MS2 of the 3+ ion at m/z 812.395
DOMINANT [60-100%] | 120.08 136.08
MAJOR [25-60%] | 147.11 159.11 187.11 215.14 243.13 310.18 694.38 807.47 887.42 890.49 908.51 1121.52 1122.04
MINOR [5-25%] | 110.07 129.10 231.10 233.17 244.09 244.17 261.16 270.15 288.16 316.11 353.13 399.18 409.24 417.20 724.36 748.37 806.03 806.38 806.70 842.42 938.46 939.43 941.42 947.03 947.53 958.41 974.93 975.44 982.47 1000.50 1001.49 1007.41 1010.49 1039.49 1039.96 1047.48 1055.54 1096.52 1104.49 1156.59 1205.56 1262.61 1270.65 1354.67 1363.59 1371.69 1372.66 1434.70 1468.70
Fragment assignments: imm F (120.08) | y1-18 (129.10) | imm Y (136.08) | y1 (147.11) | a2 (159.11) | b2 (187.11) | int(TI) (215.14) | int(TE) (231.10) | b3-18 (270.15) | b3 (288.16) | y2 (310.18) | b4-18 (399.18) | y3 (409.24) | b4 (417.20) | y6 (694.38) | y7 (807.47) | y15-17^2 (842.42) | y8 (908.51) | y18-17^2 (1001.49) | y9 (1055.54) | y10 (1156.59) | y11 (1270.65) | y12-17 (1354.67) | b13-17 (1363.59) | y12 (1371.69)
Suggested sequence: SVTEFNGDTITNTM[+15.9949]TLGDIVYK
Conf.: near certain, 99%
Calculated monoisotopic mass: 2434.1574 Da | Matched intensity: 53% | Bonds covered: 13 of 21 | Source protein: Fatty acid-binding protein, liver (Fabp1, P02692) | Order not shown by the fragments: S1-V2, F5-I10, G17-I19

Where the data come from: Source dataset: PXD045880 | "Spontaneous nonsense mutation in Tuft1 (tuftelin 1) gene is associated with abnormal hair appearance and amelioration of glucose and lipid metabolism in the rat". Biological source: Rattus norvegicus. The study asks how a spontaneous nonsense mutation in the Tuft1 gene, found in the BXH6 recombinant inbred rat strain, affects glucose and lipid metabolism. Liver proteomes of four wild-type and four Tuft1 mutant BXH6 rats were compared by label-free DDA proteomics. Sample conditions: strain: BXH6 recombinant inbred; material: liver; genotype: wild type. The protease used was trypsin. Acquisition details: instrument Orbitrap Exploris 480, fragmentation HCD.